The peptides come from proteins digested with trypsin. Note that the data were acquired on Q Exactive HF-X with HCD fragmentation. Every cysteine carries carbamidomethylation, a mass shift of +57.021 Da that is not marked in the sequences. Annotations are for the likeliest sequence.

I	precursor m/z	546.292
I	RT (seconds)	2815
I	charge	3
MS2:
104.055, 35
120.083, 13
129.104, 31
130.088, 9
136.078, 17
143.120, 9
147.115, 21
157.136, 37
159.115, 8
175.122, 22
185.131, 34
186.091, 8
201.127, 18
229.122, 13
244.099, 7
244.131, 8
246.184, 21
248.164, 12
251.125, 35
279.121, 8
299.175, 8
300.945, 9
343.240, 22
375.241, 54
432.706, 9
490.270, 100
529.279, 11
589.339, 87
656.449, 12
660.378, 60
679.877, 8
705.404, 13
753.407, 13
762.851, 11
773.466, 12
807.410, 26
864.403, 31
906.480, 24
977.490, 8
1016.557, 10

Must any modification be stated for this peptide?
Yes, list deamidation on N11.

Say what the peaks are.
175.122,y1 +R
375.241,y3 +SI
490.270,y4 +N(+0.98)
589.339,y5 +V
660.378,y6 +A
773.466,y7 +L
1016.557,y9 +DQ
679.877,y12^2 +DKV
753.407,y13^2 +F
279.121,b2 +MF
864.403,b7
432.706,b7^2
977.490,b8 +L
251.125,a2
157.136,int. LA-28
185.131,int. LA
201.127,int. SI
244.131,int. DK
104.055,M immonium
120.083,F immonium

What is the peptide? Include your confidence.
MFDKVDQLAVN(+0.98)SIR (secure, 99%)

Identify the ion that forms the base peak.
The signal at m/z 490.270 is annotated y4: the last 4 residues (NSIR), charge 1+.

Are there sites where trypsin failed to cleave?
No cut occurred after K4, so the count is 1.

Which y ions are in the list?
y1, y3, y4, y5, y6, y7, y9, y12 and y13.